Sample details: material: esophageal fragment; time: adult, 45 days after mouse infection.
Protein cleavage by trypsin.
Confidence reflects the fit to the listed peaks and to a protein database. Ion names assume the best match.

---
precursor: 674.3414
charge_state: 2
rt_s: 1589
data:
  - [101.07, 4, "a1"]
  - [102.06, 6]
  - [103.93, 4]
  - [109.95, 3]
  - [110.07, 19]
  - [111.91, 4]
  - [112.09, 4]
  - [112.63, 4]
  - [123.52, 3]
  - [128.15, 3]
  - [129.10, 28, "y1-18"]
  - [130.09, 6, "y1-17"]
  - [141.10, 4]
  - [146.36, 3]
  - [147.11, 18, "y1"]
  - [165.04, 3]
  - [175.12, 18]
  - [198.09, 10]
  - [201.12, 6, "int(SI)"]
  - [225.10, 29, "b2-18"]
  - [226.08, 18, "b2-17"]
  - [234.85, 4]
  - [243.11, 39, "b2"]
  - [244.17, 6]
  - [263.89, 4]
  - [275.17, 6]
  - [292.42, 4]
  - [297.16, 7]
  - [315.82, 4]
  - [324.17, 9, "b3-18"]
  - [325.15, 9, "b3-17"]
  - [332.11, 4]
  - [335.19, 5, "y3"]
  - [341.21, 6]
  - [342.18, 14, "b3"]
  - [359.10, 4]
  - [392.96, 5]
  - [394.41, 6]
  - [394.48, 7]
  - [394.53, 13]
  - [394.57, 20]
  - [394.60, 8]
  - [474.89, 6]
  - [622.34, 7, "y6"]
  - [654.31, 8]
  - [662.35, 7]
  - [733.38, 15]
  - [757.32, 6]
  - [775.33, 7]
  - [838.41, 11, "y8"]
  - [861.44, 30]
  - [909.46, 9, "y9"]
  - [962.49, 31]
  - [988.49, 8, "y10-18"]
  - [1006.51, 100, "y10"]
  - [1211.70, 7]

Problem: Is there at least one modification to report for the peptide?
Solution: No modifications to list.

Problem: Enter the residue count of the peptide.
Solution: Length: 13 residues.

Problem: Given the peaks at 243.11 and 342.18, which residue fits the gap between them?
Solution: Spacing 99.07 -> valine (V), residue mass 99.07.

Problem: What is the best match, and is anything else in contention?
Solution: QNVPATDSSITSK 99%

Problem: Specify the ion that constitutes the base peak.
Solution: The ion y10 gives the peak at m/z 1006.51; it corresponds to the last 10 residues (PATDSSITSK), charge 1+.

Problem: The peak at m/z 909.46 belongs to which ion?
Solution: The ion y9 accounts for m/z 909.46: the last 9 residues (ATDSSITSK), charge 1+.